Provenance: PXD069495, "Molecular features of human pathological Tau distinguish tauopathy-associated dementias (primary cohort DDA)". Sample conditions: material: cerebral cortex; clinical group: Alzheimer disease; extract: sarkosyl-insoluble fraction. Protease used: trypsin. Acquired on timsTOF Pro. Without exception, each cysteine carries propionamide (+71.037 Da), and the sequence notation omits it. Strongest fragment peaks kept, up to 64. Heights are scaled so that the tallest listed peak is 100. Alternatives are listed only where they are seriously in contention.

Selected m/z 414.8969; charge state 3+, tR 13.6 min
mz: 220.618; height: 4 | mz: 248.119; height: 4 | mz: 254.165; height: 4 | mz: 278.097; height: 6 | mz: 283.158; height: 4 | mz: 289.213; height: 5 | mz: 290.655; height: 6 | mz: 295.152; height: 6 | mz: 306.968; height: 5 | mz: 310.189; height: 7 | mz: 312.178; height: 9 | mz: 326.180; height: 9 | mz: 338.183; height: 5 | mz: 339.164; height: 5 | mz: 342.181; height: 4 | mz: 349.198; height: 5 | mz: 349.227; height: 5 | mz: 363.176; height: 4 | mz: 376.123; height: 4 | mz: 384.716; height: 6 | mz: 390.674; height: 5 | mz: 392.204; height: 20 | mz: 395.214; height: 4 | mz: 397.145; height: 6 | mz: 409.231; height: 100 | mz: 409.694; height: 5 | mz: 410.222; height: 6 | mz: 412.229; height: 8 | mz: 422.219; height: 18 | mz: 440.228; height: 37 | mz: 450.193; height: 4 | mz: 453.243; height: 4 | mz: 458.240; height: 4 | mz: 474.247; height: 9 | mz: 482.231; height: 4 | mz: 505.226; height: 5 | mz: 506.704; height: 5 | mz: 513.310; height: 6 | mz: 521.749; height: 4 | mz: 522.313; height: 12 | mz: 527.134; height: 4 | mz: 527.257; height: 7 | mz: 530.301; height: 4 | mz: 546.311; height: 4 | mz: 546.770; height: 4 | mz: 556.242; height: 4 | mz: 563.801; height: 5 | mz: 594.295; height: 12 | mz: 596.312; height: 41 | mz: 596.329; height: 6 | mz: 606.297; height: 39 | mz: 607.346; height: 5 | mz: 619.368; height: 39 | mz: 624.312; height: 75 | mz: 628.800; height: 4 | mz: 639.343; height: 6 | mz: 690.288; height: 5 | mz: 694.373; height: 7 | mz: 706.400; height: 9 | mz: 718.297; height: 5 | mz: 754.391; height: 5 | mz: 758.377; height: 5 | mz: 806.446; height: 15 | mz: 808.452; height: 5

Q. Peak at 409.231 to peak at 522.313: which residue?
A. The gap is 113.082, which matches leucine or isoleucine (L/I), residue mass 113.084.

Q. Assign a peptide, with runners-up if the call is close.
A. ERPGPSPLPHR [0.99]

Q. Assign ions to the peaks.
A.
- b4 2+, 220.618
- y2-NH3, 295.152
- y5 2+, 310.189
- y2, 312.178
- y3-NH3, 392.204
- y3, 409.231
- a4, 412.229
- b4-H2O, 422.219
- b4, 440.228
- y4, 522.313
- a6, 596.312
- b6-H2O, 606.297
- y5, 619.368
- b6, 624.312
- y6, 706.400

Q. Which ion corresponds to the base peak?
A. m/z 409.231 represents y3, namely the last 3 residues (PHR), charge 1+.

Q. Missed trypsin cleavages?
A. There are none.

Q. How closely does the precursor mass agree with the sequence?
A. The theoretical value, m/z 414.8949, yields a relative error of +4.8 ppm.